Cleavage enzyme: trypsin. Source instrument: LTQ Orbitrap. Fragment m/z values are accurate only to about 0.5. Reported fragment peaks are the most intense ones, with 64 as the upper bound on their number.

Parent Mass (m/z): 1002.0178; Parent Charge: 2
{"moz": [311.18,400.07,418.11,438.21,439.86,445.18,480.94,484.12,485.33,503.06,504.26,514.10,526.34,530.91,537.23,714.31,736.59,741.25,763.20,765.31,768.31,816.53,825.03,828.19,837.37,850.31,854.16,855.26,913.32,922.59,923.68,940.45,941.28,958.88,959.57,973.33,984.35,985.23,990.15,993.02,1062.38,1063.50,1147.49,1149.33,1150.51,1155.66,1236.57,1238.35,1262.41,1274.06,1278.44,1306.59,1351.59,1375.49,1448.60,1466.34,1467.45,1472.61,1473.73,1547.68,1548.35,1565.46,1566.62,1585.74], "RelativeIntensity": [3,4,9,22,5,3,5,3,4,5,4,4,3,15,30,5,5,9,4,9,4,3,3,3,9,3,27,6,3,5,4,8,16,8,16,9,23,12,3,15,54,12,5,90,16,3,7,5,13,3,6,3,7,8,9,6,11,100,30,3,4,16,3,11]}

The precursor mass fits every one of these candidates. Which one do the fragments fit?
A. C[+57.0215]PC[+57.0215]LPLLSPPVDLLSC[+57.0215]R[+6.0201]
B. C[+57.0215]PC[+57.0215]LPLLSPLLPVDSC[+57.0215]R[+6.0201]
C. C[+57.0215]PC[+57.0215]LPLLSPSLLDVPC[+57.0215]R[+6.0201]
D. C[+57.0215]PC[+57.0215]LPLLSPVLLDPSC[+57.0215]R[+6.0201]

Choice C, C[+57.0215]PC[+57.0215]LPLLSPSLLDVPC[+57.0215]R[+6.0201].

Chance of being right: 99%
Assignments: b3-H2O 400.07, b3 418.11, y3 438.21, a4 503.06, b4 530.91, y4 537.23, b6 741.25, y6 765.31, b7 854.16, b7 isotope 855.26, b8 941.28, precursor-H2O^2+ 993.02, y9 1062.38, y9 isotope 1063.50, y10 1149.33, y10 isotope 1150.51, b11 1238.35, y11 1262.41, b12 1351.59, y12 1375.49, b13-H2O 1448.60, y13 1472.61, y13 isotope 1473.73, b14-H2O 1547.68, b14 1565.46, b14 isotope 1566.62, y14 1585.74